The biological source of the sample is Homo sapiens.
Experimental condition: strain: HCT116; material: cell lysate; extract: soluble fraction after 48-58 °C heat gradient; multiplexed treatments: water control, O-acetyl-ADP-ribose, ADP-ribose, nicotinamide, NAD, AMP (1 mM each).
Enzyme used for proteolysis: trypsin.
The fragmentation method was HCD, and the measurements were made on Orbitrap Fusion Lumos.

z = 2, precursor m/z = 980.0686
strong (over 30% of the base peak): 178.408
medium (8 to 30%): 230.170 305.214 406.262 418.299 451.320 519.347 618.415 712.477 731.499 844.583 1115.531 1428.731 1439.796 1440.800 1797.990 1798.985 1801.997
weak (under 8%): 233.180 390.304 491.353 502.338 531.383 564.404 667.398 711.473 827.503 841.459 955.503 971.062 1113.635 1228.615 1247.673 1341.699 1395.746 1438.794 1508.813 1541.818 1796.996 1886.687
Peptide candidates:
1) (tmtpro)-ILSLIC(cam)NSSSEK(tmtpro), probability 90%
Modifications: a TMTpro tag on the N-terminus, carbamidomethylation on C6 and a TMTpro tag on K12; Theoretical neutral mass: 1958.1004 Da; Explained intensity: 33%; Backbone bonds with an ion: 9 of 11; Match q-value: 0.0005; Taxon: Homo sapiens; Observed mass: 1958.123 Da; Residues the ladder does not order: S10-E11
Matched peaks: 305.214 cleaved tag, 390.304 a1, 418.299 b1, 451.320 y1, 531.383 b2, 618.415 b3, 667.398 y3, 731.499 b4, 841.459 y5, 844.583 b5, 955.503 y6, 1115.531 y7, 1228.615 y8, 1341.699 y9, 1428.731 y10, 1541.818 y11